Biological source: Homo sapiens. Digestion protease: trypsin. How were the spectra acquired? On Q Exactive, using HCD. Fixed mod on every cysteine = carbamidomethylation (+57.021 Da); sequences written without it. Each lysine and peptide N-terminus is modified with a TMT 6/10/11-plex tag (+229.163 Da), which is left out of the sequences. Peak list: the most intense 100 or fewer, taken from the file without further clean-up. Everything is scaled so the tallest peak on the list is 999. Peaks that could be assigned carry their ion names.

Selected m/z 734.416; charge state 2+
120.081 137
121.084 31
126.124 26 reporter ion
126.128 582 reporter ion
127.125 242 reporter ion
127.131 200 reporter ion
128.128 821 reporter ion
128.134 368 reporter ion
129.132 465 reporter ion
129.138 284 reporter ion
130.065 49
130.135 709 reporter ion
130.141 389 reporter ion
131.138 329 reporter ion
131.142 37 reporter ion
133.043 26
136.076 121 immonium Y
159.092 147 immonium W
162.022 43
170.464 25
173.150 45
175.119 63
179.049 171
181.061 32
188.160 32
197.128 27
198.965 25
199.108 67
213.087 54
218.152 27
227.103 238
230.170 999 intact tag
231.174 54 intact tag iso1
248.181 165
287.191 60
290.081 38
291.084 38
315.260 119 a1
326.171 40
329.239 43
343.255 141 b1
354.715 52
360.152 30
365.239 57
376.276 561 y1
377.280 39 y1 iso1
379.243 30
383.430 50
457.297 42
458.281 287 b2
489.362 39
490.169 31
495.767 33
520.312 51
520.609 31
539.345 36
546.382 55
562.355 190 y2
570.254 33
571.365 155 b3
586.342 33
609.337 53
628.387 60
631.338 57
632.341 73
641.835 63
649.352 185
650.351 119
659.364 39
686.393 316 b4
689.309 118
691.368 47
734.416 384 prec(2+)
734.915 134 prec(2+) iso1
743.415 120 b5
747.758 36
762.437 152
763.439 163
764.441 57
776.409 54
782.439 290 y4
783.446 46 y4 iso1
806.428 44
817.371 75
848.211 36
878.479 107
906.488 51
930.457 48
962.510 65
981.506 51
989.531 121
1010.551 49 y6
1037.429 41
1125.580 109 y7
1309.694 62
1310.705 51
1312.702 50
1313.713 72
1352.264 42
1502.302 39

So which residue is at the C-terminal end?
Lysine (K)

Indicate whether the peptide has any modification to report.
Negative.

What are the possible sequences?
{"LDLDGYWK": "99%"}